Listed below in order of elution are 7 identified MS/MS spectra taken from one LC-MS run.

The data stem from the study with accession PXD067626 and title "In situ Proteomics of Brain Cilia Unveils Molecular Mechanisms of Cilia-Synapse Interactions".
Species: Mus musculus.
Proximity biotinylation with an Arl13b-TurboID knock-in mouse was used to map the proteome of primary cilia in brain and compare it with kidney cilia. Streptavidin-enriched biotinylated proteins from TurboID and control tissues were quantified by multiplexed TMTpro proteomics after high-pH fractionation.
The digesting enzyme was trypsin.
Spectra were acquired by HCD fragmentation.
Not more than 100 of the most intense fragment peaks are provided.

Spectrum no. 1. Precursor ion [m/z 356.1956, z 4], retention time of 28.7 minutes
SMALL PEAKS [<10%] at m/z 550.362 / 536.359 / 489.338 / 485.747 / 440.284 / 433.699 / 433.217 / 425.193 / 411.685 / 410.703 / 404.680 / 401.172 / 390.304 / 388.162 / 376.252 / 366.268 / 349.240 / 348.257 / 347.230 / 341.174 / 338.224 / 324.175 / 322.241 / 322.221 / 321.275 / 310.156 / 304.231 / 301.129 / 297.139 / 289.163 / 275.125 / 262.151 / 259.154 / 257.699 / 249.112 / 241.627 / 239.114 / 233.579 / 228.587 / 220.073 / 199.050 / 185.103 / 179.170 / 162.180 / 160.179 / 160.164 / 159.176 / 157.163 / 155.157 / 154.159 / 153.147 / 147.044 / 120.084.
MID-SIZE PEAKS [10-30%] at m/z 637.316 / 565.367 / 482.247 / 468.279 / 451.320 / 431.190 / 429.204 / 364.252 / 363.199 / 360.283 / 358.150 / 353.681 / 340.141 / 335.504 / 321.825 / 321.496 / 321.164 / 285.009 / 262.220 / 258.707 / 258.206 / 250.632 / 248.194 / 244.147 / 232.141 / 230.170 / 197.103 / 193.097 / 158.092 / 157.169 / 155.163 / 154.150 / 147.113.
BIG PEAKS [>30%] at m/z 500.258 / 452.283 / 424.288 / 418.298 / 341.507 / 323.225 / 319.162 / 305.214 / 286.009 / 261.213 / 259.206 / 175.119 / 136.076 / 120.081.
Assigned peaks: [(175.119, "y1 +R"), (262.151, "y2 +S"), (363.199, "y3 +T"), (500.258, "y4 +H"), (250.632, "y4^2"), (637.316, "y5 +H"), (319.162, "y5^2"), (429.204, "y7^2 +GY"), (485.747, "y8^2 +L"), (452.283, "b1 +[TMTpro]-F"), (565.367, "b2 +L"), (158.092, "y1-17"), (482.247, "y4-18"), (241.627, "y4-18^2"), (310.156, "y5-18^2"), (424.288, "a1"), (358.150, "internal GYH"), (120.081, "immonium F"), (136.076, "immonium Y"), (305.214, "whole tag")]
Peptide call: [TMTpro]-FLGYHHTSR
Assignment confidence: near certain, 99%
Modified residues: a TMTpro tag on the N-terminus; Elemental formula: C59[13C]7H97N17[15N]2O16; Precursor error: -0.2 ppm; Residues whose order the peaks leave open: G3-Y4

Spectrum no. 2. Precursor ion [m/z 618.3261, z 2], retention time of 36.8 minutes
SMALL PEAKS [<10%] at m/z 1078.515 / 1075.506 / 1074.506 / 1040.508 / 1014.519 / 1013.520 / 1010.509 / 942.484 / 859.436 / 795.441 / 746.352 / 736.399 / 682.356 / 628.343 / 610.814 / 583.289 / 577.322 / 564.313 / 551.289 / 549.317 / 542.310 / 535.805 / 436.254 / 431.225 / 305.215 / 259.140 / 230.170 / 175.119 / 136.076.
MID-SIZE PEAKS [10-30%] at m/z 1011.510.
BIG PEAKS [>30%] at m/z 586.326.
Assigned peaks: [(175.119, "y1 +R"), (436.254, "b1 +[TMTpro]-M"), (583.289, "b2 +M[Oxidation]"), (746.352, "b3 +Y"), (859.436, "b4 +L"), (259.140, "y2-17"), (736.399, "y6-64"), (682.356, "b3-64"), (795.441, "b4-64"), (586.326, "precursor-64^2"), (136.076, "immonium Y"), (305.215, "whole tag")]
Peptide call: [TMTpro]-MM[Oxidation]YLTTR
Assignment confidence: very likely, 85%
Modified residues: a TMTpro tag on the N-terminus and oxidation on M2; Elemental formula: C47[13C]7H91N11[15N]2O15S2; Precursor error: +0.2 ppm; Residues whose order the peaks leave open: none

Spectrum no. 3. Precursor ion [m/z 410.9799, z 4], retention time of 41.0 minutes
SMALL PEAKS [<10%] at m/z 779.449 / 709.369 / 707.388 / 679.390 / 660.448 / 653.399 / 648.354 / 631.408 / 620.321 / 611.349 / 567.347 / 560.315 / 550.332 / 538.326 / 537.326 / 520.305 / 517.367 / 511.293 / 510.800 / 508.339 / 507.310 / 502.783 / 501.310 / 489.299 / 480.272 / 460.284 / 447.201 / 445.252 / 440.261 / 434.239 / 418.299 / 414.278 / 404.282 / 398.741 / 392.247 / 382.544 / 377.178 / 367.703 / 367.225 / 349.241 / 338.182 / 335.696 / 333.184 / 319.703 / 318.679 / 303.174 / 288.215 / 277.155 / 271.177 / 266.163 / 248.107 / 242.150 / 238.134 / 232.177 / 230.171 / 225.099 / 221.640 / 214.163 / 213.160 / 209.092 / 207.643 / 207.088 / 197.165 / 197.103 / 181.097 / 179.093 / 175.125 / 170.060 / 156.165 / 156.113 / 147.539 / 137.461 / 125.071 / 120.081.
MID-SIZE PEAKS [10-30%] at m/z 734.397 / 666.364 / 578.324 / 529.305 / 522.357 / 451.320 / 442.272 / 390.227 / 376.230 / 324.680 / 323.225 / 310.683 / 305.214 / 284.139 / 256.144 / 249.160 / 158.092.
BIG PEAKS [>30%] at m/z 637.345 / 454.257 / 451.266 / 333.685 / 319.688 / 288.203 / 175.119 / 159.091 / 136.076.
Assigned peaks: [(175.119, "y1 +R"), (288.203, "y2 +L"), (451.266, "y3 +Y"), (637.345, "y4 +W"), (734.397, "y5 +P"), (367.703, "y5^2"), (442.272, "b1 +[TMTpro]-H"), (221.640, "b1^2"), (529.305, "b2 +S"), (666.364, "b3 +H"), (333.685, "b3^2"), (779.449, "b4 +I"), (390.227, "b4^2"), (454.257, "b5^2 +Q"), (303.174, "b5^3"), (502.783, "b6^2 +P"), (158.092, "y1-17"), (271.177, "y2-17"), (434.239, "y3-17"), (620.321, "y4-17"), (511.293, "b2-18"), (648.354, "b3-18"), (324.680, "b3-18^2"), (445.252, "b5-18^2"), (414.278, "a1"), (501.310, "a2"), (197.103, "internal SH-28"), (207.088, "internal SH-18"), (225.099, "internal SH"), (242.150, "internal IQ"), (249.160, "internal YL-28"), (256.144, "internal PW-28"), (277.155, "internal YL"), (284.139, "internal PW"), (338.182, "internal SHI"), (447.201, "internal PWY"), (136.076, "immonium Y"), (159.091, "immonium W"), (305.214, "whole tag")]
Peptide call: [TMTpro]-HSHIQPWYLR
Assignment confidence: near certain, 99%
Modified residues: a TMTpro tag on the N-terminus; Elemental formula: C71[13C]7H114N20[15N]2O17; Precursor error: -0.2 ppm; Residues whose order the peaks leave open: none

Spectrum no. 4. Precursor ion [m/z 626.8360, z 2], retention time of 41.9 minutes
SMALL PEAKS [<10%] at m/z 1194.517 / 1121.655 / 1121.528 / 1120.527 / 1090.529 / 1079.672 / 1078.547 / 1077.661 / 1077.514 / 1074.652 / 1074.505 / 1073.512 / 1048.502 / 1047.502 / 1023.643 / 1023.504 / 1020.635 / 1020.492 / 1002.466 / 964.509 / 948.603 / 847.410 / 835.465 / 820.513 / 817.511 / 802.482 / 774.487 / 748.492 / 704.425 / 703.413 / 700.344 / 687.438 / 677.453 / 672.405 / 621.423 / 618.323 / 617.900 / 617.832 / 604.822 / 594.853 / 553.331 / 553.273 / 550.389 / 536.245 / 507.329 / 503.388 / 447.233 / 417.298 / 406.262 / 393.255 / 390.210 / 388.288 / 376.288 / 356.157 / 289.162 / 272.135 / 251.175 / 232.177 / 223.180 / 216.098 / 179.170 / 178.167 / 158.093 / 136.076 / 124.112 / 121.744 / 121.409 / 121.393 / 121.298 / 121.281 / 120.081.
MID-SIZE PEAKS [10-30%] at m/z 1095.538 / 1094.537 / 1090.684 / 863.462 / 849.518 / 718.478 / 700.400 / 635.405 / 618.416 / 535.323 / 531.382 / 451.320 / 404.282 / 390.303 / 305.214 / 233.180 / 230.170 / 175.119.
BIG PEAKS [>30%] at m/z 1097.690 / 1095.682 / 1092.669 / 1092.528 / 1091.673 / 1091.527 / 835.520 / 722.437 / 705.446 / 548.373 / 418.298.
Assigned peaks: [(175.119, "y1 +R"), (289.162, "y2 +N"), (390.210, "y3 +T"), (553.273, "y4 +Y"), (700.344, "y5 +F"), (847.410, "y6 +F"), (406.262, "b1 +[TMTpro]-T"), (553.331, "b2 +F"), (700.400, "b3 +F"), (863.462, "b4 +Y"), (964.509, "b5 +T"), (1078.547, "b6 +N"), (158.093, "y1-17"), (272.135, "y2-17"), (536.245, "y4-17"), (535.323, "b2-18"), (672.405, "a3"), (835.465, "a4"), (617.832, "precursor-18^2"), (618.323, "precursor-17^2"), (120.081, "immonium F"), (136.076, "immonium Y"), (305.214, "whole tag")]
Peptide call: [TMTpro]-TFFYTNR
Assignment confidence: very likely, 90%
Modified residues: a TMTpro tag on the N-terminus; Elemental formula: C53[13C]7H86N12[15N]2O15; Precursor error: +0.1 ppm; Residues whose order the peaks leave open: none

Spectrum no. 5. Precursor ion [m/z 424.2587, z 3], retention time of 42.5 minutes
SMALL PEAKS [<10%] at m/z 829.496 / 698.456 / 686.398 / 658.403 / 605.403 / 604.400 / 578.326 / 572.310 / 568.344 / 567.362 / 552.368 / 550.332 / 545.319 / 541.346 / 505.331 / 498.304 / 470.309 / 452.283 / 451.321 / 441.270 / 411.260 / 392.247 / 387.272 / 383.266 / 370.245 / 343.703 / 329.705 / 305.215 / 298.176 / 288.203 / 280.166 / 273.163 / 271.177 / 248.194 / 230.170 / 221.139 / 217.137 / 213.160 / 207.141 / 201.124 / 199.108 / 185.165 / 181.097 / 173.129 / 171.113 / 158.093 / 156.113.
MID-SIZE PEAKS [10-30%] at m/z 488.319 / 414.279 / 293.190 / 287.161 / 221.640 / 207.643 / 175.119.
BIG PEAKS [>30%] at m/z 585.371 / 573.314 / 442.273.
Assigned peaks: [(175.119, "y1 +R"), (288.203, "y2 +L"), (387.272, "y3 +V"), (488.319, "y4 +T"), (585.371, "y5 +P"), (293.190, "y5^2"), (698.456, "y6 +L"), (829.496, "y7 +M"), (442.273, "b1 +[TMTpro]-H"), (221.640, "b1^2"), (573.314, "b2 +M"), (287.161, "b2^2"), (686.398, "b3 +L"), (343.703, "b3^2"), (158.093, "y1-17"), (271.177, "y2-17"), (370.245, "y3-17"), (470.309, "y4-18"), (567.362, "y5-18"), (568.344, "y5-17"), (414.279, "a1"), (545.319, "a2"), (658.403, "a3"), (171.113, "internal PT-28"), (173.129, "internal TV-28"), (181.097, "internal PT-18"), (185.165, "internal VL-28"), (199.108, "internal PT"), (201.124, "internal TV"), (213.160, "internal VL"), (280.166, "internal PTV-18"), (298.176, "internal PTV"), (411.260, "internal LPTV"), (305.215, "whole tag")]
Peptide call: [TMTpro]-HMLPTVLR
Assignment confidence: near certain, 99%
Modified residues: a TMTpro tag on the N-terminus; Elemental formula: C51[13C]7H100N14[15N]2O13S; Precursor error: -0.7 ppm; Residues whose order the peaks leave open: none

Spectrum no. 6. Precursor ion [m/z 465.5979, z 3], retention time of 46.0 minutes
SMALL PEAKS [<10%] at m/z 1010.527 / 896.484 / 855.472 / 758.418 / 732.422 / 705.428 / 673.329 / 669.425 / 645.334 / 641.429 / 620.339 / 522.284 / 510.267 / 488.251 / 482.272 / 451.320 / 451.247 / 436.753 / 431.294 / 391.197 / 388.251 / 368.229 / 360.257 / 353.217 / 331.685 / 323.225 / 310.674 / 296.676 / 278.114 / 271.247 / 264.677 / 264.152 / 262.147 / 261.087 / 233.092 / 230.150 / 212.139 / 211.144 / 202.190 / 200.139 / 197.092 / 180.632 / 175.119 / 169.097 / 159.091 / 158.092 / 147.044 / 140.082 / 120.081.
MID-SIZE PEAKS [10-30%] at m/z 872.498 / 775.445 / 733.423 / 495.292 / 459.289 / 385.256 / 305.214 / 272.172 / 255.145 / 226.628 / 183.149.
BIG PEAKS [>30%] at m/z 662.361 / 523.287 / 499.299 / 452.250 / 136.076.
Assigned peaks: [(175.119, "y1 +R"), (272.172, "y2 +P"), (385.256, "y3 +L"), (499.299, "y4 +N"), (662.361, "y5 +Y"), (331.685, "y5^2"), (775.445, "y6 +L"), (872.498, "y7 +P"), (436.753, "y7^2"), (452.250, "b1 +[TMTpro]-M[Oxidation]"), (523.287, "b2 +A"), (620.339, "b3 +P"), (733.423, "b4 +L"), (896.484, "b5 +Y"), (1010.527, "b6 +N"), (158.092, "y1-17"), (255.145, "y2-17"), (368.229, "y3-17"), (482.272, "y4-17"), (645.334, "y5-17"), (758.418, "y6-17"), (855.472, "y7-17"), (459.289, "b2-64"), (669.425, "b4-64"), (495.292, "a2"), (705.428, "a4"), (169.097, "internal AP"), (183.149, "internal PL-28"), (211.144, "internal PL"), (278.114, "internal YN"), (391.197, "internal LYN"), (488.251, "internal PLYN"), (136.076, "immonium Y"), (305.214, "whole tag")]
Peptide call: [TMTpro]-M[Oxidation]APLYNLPR
Assignment confidence: near certain, 99%
Modified residues: a TMTpro tag on the N-terminus and oxidation on M1; Elemental formula: C57[13C]7H104N14[15N]2O16S; Precursor error: +0.4 ppm; Residues whose order the peaks leave open: none

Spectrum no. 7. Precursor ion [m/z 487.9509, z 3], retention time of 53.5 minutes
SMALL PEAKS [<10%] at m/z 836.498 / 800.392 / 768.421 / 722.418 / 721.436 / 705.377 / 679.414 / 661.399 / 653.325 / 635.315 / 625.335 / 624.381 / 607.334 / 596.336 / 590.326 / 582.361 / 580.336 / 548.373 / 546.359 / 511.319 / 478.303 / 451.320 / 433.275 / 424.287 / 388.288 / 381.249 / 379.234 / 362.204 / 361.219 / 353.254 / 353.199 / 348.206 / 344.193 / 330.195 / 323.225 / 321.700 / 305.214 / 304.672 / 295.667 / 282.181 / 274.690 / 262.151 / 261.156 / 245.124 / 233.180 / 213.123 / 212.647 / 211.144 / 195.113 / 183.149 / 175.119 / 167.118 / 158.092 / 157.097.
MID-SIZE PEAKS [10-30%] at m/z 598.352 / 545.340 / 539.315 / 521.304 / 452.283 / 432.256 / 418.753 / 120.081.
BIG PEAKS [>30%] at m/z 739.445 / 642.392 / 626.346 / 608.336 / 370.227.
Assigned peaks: [(175.119, "y1 +R"), (262.151, "y2 +S"), (361.219, "y3 +V"), (432.256, "y4 +A"), (545.340, "y5 +L"), (642.392, "y6 +P"), (321.700, "y6^2"), (739.445, "y7 +P"), (370.227, "y7^2"), (836.498, "y8 +P"), (418.753, "y8^2"), (452.283, "b1 +[TMTpro]-F"), (539.315, "b2 +S"), (626.346, "b3 +S"), (158.092, "y1-17"), (245.124, "y2-17"), (344.193, "y3-17"), (624.381, "y6-18"), (721.436, "y7-18"), (722.418, "y7-17"), (521.304, "b2-18"), (608.336, "b3-18"), (424.287, "a1"), (511.319, "a2"), (598.352, "a3"), (167.118, "internal PP-28"), (183.149, "internal PL-28"), (195.113, "internal PP"), (211.144, "internal PL"), (282.181, "internal PLA"), (379.234, "internal PPLA"), (381.249, "internal PLAV"), (478.303, "internal PPLAV"), (120.081, "immonium F"), (305.214, "whole tag")]
Peptide call: [TMTpro]-FSSPPPLAVSR
Assignment confidence: near certain, 99%
Modified residues: a TMTpro tag on the N-terminus; Elemental formula: C61[13C]7H109N15[15N]2O18; Precursor error: -0.2 ppm; Residues whose order the peaks leave open: none